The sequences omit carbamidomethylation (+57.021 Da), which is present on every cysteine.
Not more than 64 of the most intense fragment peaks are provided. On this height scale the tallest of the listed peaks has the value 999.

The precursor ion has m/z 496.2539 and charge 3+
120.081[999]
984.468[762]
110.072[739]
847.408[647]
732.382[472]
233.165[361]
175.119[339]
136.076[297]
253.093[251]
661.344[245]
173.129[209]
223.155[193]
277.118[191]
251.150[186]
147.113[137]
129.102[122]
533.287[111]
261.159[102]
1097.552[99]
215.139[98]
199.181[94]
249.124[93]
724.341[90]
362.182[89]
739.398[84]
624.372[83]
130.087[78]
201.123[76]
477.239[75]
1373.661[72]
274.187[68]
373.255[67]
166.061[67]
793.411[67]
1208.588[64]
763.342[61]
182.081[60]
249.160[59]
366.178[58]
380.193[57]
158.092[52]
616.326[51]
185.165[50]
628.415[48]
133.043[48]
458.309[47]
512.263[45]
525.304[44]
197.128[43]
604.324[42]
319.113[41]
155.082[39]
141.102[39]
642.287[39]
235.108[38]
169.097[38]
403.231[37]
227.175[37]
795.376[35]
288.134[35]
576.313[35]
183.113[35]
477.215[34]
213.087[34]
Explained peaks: immonium F at 120.08, y9 at 984.47, immonium H at 110.07, y8 at 847.41, y7 at 732.38, a2 at 233.17, y1 at 175.12, int. HD at 253.09, y6 at 661.34, int. IH-28 at 223.16, int. FE at 277.12, int. IH at 251.15, y4 at 533.29, b2 at 261.16, y10 at 1097.55, int. FE-28 at 249.12, int. EIH-18 at 362.18, y12 at 1373.66, y2 at 274.19, y3 at 373.26, y11-18 at 1208.59, int. IHD at 366.18, int. EIH at 380.19, y1-17 at 158.09, immonium C(cam) at 133.04, y5 at 604.32
Possible identities:
#1 LFEIHDAGACVVR	confident
Molecular formula: C65H103N19O19S
Theoretical neutral mass: 1485.7398 Da
Precursor mass error: +0.0 ppm
Matched intensity: 71%
Backbone bonds with an ion: 12 of 12
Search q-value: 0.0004

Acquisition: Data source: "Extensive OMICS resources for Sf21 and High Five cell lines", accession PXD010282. Species in the dataset: Spodoptera frugiperda and Trichoplusia ni. The sample: strain: Sf21; material: cells; extract: tryptic peptides, high pH reversed-phase prefractionated; method: MaxQuant Andromeda peak list, HCD FTMS. For digestion, trypsin was used. Multiply charged fragments may be listed at their singly charged m/z, since the data were charge-deconvoluted.